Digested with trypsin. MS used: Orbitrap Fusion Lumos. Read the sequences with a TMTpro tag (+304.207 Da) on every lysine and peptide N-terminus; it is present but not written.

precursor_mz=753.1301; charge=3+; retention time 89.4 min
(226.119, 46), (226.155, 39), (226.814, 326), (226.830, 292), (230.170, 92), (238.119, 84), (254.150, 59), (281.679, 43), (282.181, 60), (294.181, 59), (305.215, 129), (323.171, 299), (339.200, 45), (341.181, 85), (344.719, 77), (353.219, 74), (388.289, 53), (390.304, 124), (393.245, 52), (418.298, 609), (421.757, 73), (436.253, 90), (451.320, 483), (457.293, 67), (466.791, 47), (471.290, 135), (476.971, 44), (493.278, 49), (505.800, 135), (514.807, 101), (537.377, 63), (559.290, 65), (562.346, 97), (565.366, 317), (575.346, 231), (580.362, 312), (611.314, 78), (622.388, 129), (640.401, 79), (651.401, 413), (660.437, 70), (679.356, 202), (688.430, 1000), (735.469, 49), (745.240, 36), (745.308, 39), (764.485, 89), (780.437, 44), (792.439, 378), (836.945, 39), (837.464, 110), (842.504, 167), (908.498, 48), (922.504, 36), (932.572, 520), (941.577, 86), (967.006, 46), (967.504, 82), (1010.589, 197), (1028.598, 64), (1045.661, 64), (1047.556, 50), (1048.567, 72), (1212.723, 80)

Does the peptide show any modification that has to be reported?
No, none to report.

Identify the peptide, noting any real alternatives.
{"GVNLPGVSIALPALAEK": "secure, 99%"}

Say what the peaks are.
254.15	int PGV
281.68	y2-H2O²⁺
282.18	int ALP
305.22	intact tag
341.18	int PGVS
353.22	int ALPA
451.32	y1
466.79	y6²⁺
562.35	y2-H2O
575.35	b3
580.36	y2
651.40	y3
660.44	a4
688.43	b4
764.49	y4
842.50	b6
932.57	y6
941.58	b7
1010.59	b8-H2O
1028.60	b8
1045.66	y7
1212.72	b10

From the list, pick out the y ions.
y1, y2, y3, y4, y6 and y7.

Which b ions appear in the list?
b3, b4, b6, b7, b8 and b10.

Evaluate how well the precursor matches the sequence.
Theoretical m/z = 753.1307, thus error = -0.8 ppm.